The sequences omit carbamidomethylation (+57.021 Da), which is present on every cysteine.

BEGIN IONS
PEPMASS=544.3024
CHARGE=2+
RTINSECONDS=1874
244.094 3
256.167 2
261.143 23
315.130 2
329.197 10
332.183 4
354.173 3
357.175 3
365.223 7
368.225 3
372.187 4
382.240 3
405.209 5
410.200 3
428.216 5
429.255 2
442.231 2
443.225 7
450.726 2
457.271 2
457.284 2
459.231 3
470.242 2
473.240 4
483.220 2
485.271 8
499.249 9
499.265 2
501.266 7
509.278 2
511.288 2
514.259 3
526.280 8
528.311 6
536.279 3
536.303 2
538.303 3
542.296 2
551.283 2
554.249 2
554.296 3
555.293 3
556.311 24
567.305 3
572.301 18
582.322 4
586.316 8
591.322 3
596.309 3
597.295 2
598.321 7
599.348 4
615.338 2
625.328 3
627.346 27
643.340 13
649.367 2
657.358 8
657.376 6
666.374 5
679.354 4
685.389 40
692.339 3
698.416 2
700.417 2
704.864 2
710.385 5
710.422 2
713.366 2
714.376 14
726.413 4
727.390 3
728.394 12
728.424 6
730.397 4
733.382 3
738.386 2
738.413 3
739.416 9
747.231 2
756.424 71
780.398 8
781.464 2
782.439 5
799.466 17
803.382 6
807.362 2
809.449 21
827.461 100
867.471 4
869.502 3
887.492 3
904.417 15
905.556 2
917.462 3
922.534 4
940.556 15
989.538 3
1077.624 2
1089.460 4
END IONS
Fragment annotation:
mz,ion
261.143,y2
332.183,y3
887.492,y9
501.266,b5
572.301,b6
685.389,b7
756.424,b8
827.461,b9
940.556,b10
368.225,b4-H2O
554.296,b6-H2O
738.413,b8-H2O
809.449,b9-H2O
922.534,b10-H2O
728.424,a8
799.466,a9
244.094,internal GDA
256.167,internal ALA
357.175,internal GDAL
372.187,internal KGDA
First choice: VTKGDALAALE, very high
Chemical formula: C47H82N12O17
Calculated mass: 1086.5921 Da
Explained intensity: 48%
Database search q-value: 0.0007
Protein: Dihydrolipoyllysine-residue succinyltransferase component of 2-oxoglutarate dehydrogenase complex (sucB, A0A0H3C529)
Protein's organism: Caulobacter vibrioides
Cleavage: one end was not made by the enzyme

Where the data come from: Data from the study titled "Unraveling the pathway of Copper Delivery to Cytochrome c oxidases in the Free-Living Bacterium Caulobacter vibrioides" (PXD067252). The biological material was derived from Caulobacter vibrioides NA1000. Sample conditions: strain: NA1000; material: whole cells. Digestion protease: trypsin. Acquisition instrument: timsTOF Pro.